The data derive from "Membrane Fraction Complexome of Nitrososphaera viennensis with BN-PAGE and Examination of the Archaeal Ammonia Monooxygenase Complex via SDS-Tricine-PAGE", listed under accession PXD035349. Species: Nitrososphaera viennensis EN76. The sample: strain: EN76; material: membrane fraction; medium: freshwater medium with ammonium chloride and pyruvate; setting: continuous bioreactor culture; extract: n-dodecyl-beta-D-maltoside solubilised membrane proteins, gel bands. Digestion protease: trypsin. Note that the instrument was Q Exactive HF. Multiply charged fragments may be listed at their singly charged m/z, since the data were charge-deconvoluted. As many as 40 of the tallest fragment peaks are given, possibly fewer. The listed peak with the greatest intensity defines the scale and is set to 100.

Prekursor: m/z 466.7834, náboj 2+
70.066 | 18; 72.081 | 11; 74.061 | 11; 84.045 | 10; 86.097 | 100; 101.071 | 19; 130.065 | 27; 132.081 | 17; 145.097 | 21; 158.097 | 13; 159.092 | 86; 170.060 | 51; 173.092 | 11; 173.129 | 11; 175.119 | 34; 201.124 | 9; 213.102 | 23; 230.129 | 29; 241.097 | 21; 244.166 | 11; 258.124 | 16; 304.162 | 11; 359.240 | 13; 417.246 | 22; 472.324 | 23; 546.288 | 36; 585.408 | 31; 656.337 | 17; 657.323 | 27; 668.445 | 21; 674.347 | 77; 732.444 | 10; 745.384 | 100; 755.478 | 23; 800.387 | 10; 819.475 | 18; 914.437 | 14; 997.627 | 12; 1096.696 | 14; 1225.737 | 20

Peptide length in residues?
8 amino acid residues.

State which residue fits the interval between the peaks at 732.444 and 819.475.
Delta = 87.031; match: serine (S) (residue mass 87.032).

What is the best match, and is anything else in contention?
1) ISM(+15.99)ILLAR - near certain, 99%

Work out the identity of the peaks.
imm. L/I: 86.097
a2: 173.129
y1: 175.119
b2: 201.124
y3: 359.240
y4: 472.324
y5: 585.408
y6-CH4SO: 668.445
y6: 732.444
y7-CH4SO: 755.478
y7: 819.475

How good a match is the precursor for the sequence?
The m/z calculates to 466.7835, so the error is -0.2 ppm.